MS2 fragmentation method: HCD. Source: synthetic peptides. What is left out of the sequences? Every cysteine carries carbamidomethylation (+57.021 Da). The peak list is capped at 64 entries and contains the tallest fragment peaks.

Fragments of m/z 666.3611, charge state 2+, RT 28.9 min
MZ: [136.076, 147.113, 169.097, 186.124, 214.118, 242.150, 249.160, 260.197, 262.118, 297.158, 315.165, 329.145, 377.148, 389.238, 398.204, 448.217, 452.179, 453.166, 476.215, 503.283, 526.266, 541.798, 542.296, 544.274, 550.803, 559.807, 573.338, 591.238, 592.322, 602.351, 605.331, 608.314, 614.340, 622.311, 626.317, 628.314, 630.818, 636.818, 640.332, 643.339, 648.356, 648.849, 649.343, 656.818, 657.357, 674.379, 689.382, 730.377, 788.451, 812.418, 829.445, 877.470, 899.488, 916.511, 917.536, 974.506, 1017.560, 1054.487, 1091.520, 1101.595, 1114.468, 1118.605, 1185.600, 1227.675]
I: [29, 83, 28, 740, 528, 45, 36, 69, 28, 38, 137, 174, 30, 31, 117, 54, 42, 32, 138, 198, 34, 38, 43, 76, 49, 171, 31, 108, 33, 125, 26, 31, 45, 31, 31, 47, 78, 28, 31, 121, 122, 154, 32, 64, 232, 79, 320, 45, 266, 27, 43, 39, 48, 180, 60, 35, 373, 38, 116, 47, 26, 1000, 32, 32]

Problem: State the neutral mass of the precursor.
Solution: That works out to 1330.708 Da: (m/z − 1.00728) × 2.

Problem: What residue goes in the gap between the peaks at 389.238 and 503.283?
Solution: The gap comes to 114.045. The residue that fits is asparagine (N), residue mass 114.043.

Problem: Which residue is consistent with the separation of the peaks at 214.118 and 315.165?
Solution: The separation is 101.047, consistent with threonine (T) at residue mass 101.048.

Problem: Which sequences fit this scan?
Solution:
  NVTTQVSVNEIK: 99%

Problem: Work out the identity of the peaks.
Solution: y1 at 147.113, a2 at 186.124, b2 at 214.118, y2 at 260.197, b3-H2O at 297.158, b3 at 315.165, y3 at 389.238, b4-H2O at 398.204, y4 at 503.283, b5-H2O at 526.266, b5 at 544.274, y10-H2O++ at 550.803, y10++ at 559.807, y5 at 602.351, b6-NH3 at 626.317, b6 at 643.339, parent-H2O++ at 657.357, y6 at 689.382, b7 at 730.377, y7 at 788.451, b8-NH3 at 812.418, b8 at 829.445, y8-NH3 at 899.488, y8 at 916.511, y9 at 1017.560, y10 at 1118.605, b11 at 1185.600